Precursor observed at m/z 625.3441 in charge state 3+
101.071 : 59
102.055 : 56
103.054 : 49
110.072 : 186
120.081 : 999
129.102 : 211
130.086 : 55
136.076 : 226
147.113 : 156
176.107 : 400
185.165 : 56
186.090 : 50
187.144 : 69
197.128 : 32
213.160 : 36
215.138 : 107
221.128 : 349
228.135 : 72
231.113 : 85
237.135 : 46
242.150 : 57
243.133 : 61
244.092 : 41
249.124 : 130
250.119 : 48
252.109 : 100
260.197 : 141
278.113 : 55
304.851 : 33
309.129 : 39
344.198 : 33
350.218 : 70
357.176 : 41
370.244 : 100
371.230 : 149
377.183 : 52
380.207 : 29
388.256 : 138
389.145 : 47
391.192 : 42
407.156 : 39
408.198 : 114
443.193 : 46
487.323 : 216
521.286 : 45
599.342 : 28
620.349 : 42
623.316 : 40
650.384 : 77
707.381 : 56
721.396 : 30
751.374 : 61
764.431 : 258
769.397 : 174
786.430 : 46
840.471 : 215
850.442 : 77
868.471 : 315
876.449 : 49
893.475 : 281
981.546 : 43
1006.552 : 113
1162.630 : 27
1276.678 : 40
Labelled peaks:
y1 147.113
y2 260.197
y3 388.256
y4 487.323
y5 650.384
y6 764.431
y7 893.475
y8 1006.552
y11 1276.678
y12 2+ 707.381
b2 249.124
b7 769.397
b8 868.471
b9 981.546
y1-H2O 129.102
y1-NH3 130.086
y3-H2O 370.244
y3-NH3 371.230
y7-NH3 876.449
b2-H2O 231.113
b3-H2O 344.198
a2 221.128
a8 840.471
LV-CO internal 185.165
TL-CO internal 187.144
TL-H2O internal 197.128
LV internal 213.160
TL internal 215.138
VQ internal 228.135
VH internal 237.135
QL internal 242.150
IE internal 243.133
EN internal 244.092
NY-CO internal 250.119
HN internal 252.109
NY internal 278.113
HNG internal 309.129
LVH internal 350.218
IEN internal 357.176
NYV internal 377.183
ENY-H2O internal 389.145
ENY internal 407.156
VHNG internal 408.198
imm(Q) 101.071
imm(E) 102.055
imm(H) 110.072
imm(F) 120.081
imm(Y) 136.076
Assignment: FTLVHNGVIENYVQLK
Match probability: 0.99
PTMs: none
Chemical formula: C87H136N22O24
Theoretical neutral mass: 1873.0098 Da
Intensity explained: 85%
Bond coverage: 12 of 15
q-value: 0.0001
Neutral mass: 1873.010 Da

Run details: The sample material stems from Bacillus subtilis subsp. subtilis str. 168. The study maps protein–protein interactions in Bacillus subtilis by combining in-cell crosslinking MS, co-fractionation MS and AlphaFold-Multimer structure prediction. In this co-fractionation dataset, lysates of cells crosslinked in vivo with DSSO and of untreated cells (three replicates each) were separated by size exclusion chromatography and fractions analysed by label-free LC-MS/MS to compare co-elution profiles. Conditions of this sample: strain: 168. The enzyme used for digestion was trypsin. These spectra were measured on Q Exactive.